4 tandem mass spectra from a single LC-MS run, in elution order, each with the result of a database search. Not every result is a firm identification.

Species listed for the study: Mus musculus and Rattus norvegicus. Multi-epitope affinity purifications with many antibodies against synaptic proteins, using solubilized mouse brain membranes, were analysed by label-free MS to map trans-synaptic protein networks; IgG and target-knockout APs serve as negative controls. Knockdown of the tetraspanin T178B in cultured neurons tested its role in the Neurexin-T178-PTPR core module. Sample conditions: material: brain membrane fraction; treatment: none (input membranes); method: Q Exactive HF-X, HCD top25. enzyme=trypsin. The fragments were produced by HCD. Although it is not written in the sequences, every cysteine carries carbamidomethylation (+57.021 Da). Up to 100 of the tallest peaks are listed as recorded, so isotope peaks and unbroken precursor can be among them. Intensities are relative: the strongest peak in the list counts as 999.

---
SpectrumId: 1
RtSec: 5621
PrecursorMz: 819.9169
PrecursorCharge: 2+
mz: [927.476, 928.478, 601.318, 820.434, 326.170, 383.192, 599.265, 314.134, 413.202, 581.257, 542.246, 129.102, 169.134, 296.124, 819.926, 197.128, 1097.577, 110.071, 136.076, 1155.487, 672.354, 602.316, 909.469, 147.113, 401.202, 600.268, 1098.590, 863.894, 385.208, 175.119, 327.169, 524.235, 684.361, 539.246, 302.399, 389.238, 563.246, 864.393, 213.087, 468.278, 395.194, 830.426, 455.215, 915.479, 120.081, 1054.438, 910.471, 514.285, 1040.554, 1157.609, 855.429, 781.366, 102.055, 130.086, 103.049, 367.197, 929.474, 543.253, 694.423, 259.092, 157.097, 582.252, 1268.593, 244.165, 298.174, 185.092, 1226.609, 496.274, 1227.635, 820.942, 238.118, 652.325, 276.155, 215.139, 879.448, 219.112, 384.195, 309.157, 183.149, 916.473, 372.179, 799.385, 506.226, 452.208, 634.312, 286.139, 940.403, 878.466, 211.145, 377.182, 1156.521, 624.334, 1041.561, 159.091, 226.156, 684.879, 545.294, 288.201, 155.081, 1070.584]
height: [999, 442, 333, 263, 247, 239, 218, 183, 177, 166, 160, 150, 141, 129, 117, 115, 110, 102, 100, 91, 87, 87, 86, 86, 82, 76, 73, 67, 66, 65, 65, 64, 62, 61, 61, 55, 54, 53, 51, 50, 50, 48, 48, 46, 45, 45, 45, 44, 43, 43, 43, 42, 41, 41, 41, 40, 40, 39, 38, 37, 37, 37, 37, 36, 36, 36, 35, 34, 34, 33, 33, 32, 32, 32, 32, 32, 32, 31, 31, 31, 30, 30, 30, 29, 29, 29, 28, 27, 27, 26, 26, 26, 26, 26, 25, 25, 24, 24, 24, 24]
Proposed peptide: [+27.9949]-TSPVEGLPGTAPDLEK
ID confidence: likely
Runners-up: TS[+27.9949]PVEGLPGTAPDLEK (long shot)
Localization is not certain.
Fragment matches, taking the likeliest candidate: 147.11 y1 +K, 276.16 y2 +E, 389.24 y3 +L, 601.32 y5 +PD, 672.35 y6 +A, 830.43 y8 +GT, 927.48 y9 +P, 1040.55 y10 +L, 1097.58 y11 +G, 314.13 b3 +[+27.9949]-TSP, 413.20 b4 +V, 542.25 b5 +E, 599.27 b6 +G, 129.10 y1-H2O, 130.09 y1-NH3, 909.47 y9-H2O, 296.12 b3-H2O, 395.19 b4-H2O, 524.24 b5-H2O, 581.26 b6-H2O, 102.06 a1, 286.14 a3, 385.21 a4, 155.08 internal PG, 157.10 internal SP-CO, 169.13 internal PV-CO, 183.15 internal LP-CO, 185.09 internal SP, 197.13 internal PV, 211.15 internal LP, 213.09 internal PD, 326.17 internal PVE, 327.17 internal PGTA, 383.19 internal PVEG, 455.22 internal PDLE, 496.27 internal PVEGL, 539.25 internal PGTAPD, 384.20 internal PVEG isotope, 543.25 b5 isotope, 582.25 b6-H2O isotope, 600.27 b6 isotope, 602.32 y5 isotope, 910.47 y9-H2O isotope, 928.48 y9 isotope, 929.47 y9 2nd isotope, 1041.56 y10 isotope, 1098.59 y11 isotope

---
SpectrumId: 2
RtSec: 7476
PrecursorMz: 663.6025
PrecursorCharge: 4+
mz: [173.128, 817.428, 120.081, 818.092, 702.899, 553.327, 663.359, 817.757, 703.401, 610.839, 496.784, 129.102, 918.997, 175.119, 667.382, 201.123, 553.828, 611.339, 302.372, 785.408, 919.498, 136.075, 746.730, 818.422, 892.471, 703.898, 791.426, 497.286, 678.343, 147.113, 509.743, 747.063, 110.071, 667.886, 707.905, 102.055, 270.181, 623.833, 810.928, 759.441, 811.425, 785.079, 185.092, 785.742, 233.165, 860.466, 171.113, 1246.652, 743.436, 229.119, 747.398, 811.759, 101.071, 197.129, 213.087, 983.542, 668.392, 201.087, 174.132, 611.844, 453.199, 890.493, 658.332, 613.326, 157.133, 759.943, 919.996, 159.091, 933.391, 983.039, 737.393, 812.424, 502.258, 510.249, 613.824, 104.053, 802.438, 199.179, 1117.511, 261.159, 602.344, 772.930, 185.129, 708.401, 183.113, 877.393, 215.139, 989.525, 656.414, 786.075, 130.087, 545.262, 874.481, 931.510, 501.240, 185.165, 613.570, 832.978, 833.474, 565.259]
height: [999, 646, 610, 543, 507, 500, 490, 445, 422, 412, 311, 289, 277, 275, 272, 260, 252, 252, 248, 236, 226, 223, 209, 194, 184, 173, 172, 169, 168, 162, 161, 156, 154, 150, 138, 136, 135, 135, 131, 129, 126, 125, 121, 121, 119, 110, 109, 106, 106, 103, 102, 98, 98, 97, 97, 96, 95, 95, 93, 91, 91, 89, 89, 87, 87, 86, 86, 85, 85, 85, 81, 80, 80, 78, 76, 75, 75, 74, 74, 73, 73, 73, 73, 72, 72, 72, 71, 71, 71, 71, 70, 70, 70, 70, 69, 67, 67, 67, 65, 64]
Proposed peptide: SIPDGSEKGDFIALDLGGSSFRILR selected as M+1
ID confidence: near certain
Fragment matches: 175.12 y1 +R, 496.78 y9^2+, 553.33 y10^2+ +L, 610.84 y11^2+ +D, 667.38 y12^2+ +L, 702.90 y13^2+ +A, 759.44 y14^2+ +I, 832.98 y15^2+ +F, 890.49 y16^2+ +D, 919.00 y17^2+ +G, 983.04 y18^2+ +K, 746.73 y21^3+ +GSE, 785.08 y22^3+ +D, 817.43 y23^3+ +P, 613.33 y23^4+, 201.12 b2 +SI, 183.11 b2-H2O, 173.13 a2, 270.18 a3, 663.36 precursor^4+, 157.13 internal IA-CO, 171.11 internal LG, 185.09 internal PD-CO, 185.13 internal IA, 213.09 internal PD, 229.12 internal LD, 233.17 internal FI-CO, 261.16 internal FI, 102.06 immonium E, 120.08 immonium F, 174.13 a2 isotope, 497.29 y9^2+ isotope, 553.83 y10^2+ isotope, 611.34 y11^2+ isotope, 611.84 y11^2+ 2nd isotope, 613.57 y23^4+ isotope, 613.82 y23^4+ 2nd isotope, 667.89 y12^2+ isotope, 668.39 y12^2+ 2nd isotope, 703.40 y13^2+ isotope, 703.90 y13^2+ 2nd isotope, 747.06 y21^3+ isotope, 747.40 y21^3+ 2nd isotope, 759.94 y14^2+ isotope, 785.41 y22^3+ isotope, 785.74 y22^3+ 2nd isotope, 786.08 y22^3+ 3rd isotope, 817.76 y23^3+ isotope, 818.09 y23^3+ 2nd isotope, 818.42 y23^3+ 3rd isotope, 833.47 y15^2+ isotope, 919.50 y17^2+ isotope, 920.00 y17^2+ 2nd isotope, 983.54 y18^2+ isotope

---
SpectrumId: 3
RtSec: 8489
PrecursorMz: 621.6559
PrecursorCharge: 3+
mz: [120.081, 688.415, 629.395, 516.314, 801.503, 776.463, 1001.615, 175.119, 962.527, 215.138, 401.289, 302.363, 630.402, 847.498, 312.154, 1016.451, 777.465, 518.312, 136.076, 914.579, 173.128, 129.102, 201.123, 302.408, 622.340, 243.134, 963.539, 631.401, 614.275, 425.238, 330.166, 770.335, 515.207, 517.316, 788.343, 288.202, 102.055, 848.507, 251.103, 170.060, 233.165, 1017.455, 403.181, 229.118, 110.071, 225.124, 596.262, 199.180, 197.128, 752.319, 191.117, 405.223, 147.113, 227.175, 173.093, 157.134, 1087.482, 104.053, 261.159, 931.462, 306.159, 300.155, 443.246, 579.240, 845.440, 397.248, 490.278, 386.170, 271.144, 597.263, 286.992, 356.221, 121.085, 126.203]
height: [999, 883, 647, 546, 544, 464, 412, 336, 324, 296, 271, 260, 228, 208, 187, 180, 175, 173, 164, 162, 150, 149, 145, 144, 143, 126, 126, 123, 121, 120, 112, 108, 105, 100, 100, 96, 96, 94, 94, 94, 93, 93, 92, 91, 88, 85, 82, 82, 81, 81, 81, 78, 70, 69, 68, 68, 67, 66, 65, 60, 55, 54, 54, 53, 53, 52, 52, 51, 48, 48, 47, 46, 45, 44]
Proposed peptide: no reliable match

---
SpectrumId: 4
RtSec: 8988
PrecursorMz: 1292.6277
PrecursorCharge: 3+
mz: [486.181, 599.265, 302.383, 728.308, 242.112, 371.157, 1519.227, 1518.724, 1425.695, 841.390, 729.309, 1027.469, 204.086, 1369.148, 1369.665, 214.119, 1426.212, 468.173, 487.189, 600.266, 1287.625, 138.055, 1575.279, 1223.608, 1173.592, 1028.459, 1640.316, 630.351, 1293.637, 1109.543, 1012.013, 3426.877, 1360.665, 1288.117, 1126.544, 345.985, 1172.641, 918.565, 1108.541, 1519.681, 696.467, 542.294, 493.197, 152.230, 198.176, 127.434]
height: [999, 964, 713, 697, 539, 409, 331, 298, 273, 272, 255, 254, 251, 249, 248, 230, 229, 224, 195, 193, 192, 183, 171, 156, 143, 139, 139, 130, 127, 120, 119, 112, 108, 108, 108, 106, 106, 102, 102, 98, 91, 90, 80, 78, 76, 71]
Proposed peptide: [+27.9949]-NVEDIELWLYEVEGHLASDDYGKDLTNVQNLQK
ID confidence: toss-up
Fragment matches: 630.35 y5, 1108.54 y20^2+, 242.11 b2 +[+27.9949]-NV, 371.16 b3 +E, 486.18 b4 +D, 599.27 b5 +I, 728.31 b6 +E, 841.39 b7 +L, 1027.47 b8 +W, 468.17 b4-H2O, 214.12 a2, 542.29 internal IELW, 487.19 b4 isotope, 600.27 b5 isotope, 729.31 b6 isotope, 1028.46 b8 isotope